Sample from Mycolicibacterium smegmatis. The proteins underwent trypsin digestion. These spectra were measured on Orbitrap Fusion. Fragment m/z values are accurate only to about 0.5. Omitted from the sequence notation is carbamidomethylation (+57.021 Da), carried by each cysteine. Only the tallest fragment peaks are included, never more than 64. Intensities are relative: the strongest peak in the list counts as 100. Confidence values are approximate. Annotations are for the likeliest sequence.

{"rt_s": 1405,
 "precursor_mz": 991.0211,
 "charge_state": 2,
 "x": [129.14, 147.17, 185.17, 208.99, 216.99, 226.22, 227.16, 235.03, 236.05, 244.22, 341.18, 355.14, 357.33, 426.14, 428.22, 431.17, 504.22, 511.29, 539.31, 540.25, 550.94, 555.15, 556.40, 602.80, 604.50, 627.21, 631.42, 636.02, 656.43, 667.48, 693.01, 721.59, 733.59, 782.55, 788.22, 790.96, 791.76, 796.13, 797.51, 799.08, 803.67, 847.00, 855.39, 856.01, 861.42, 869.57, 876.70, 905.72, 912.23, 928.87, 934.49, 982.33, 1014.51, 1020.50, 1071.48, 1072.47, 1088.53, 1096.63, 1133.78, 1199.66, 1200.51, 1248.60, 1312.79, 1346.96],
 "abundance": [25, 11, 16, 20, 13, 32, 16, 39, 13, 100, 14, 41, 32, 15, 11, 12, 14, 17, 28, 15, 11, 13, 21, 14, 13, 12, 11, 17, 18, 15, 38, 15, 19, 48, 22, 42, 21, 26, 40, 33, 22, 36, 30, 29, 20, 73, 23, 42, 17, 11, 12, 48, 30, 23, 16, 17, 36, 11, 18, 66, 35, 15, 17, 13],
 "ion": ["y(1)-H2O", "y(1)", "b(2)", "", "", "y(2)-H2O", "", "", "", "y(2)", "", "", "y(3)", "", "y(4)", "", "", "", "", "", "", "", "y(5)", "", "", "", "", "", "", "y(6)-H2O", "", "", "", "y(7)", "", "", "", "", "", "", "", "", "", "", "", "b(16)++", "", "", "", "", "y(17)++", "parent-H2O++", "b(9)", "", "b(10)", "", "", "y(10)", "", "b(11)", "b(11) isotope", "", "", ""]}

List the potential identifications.
1. IAEETARNEGKPEQALPK | very strong

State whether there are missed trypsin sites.
The sequence shows 1: after R7.